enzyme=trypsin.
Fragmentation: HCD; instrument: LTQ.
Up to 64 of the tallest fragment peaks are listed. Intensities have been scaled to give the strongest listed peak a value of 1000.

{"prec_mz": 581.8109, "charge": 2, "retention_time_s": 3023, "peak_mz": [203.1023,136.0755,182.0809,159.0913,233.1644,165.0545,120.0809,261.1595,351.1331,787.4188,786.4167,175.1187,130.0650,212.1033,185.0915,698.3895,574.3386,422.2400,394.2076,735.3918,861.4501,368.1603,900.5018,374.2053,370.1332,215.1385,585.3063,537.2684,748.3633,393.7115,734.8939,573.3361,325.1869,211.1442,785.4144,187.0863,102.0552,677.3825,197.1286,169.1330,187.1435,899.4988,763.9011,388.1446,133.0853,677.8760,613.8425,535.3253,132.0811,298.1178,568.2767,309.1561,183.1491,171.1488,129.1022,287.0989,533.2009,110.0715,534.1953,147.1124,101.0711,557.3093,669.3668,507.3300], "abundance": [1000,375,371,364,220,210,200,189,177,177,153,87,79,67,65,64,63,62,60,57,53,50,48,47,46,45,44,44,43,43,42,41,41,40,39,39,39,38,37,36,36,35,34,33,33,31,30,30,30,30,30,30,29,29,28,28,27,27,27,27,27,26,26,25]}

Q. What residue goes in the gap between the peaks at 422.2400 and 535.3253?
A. With a residue mass of 113.0841, leucine or isoleucine (L/I) matches the gap of 113.0853.

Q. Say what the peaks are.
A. 203.10 (y2 +PS), 211.14 (b2 +LP), 325.19 (b3 +N), 422.24 (b4 +P), 535.33 (b5 +L), 698.39 (b6 +Y), 861.45 (b7 +Y), 185.09 (y2-H2O), 183.15 (a2), 507.33 (a5), 309.16 (int. PNP), 374.21 (int. PLY), 537.27 (int. PLYY), 585.31 (int. PNPLY), 748.36 (int. PNPLYY), 136.08 (imm. Y)

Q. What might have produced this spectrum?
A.
1. LPNPLYYVPS - very strong

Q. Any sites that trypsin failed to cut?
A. It has none.